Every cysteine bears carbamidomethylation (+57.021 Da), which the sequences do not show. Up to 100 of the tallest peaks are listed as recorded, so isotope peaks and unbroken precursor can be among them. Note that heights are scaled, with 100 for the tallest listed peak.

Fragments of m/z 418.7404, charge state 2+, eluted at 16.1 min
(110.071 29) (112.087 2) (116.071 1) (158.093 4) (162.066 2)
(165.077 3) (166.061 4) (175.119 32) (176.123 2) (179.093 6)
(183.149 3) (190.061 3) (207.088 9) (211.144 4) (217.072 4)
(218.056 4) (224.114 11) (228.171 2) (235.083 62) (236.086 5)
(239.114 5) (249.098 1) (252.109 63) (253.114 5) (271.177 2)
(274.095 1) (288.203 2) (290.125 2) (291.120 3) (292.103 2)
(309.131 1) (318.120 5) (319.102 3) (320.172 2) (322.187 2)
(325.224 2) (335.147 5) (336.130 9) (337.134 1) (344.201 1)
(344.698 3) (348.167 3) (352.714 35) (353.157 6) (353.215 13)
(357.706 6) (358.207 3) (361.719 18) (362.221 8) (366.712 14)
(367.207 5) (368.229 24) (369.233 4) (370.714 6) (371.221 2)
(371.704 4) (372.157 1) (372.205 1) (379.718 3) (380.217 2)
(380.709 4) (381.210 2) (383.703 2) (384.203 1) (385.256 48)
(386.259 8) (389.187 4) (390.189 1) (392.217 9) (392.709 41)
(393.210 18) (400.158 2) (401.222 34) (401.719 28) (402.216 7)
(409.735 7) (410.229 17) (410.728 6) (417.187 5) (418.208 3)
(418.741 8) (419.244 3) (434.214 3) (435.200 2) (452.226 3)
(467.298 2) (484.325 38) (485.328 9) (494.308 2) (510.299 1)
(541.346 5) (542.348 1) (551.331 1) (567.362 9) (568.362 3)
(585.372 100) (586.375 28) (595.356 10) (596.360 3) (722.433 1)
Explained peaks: {"110.071": "Imm-H", "112.087": "Imm-R-NH3", "158.093": "y1-NH3", "175.119": "y1", "176.123": "y1 isotope", "183.149": "internal PL-CO", "211.144": "internal PL", "224.114": "a2", "235.083": "b2-NH3", "236.086": "b2-NH3 isotope", "239.114": "internal HT", "252.109": "b2", "253.114": "b2 isotope", "271.177": "y2-NH3", "288.203": "y2", "335.147": "b3-H2O", "336.130": "b3-NH3", "337.134": "b3-NH3 isotope", "352.714": "y6-H2O 2+", "353.157": "b3", "353.215": "y6-H2O 2+ isotope", "361.719": "y6 2+", "362.221": "y6 2+ isotope", "368.229": "y3-NH3", "369.233": "y3-NH3 isotope", "385.256": "y3", "386.259": "y3 isotope", "409.735": "p-H2O 2+", "410.229": "p-NH3 2+", "410.728": "p-NH3 2+ isotope", "418.741": "p 2+", "419.244": "p 2+ isotope", "434.214": "b4-H2O", "435.200": "b4-NH3", "452.226": "b4", "467.298": "y4-NH3", "484.325": "y4", "485.328": "y4 isotope", "567.362": "y5-H2O", "568.362": "y5-H2O isotope", "585.372": "y5", "586.375": "y5 isotope", "722.433": "y6"}
Candidates: {"NHTVPLR": "99%"}
Mods: none
Elemental formula: C36H61N13O10
Theoretical neutral mass: 835.4664 Da
Error: -0.2 ppm
Residues the ladder does not order: none

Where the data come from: Sample conditions: run type: standard. Fragmentation | HCD. Sample: chemically synthesised peptides.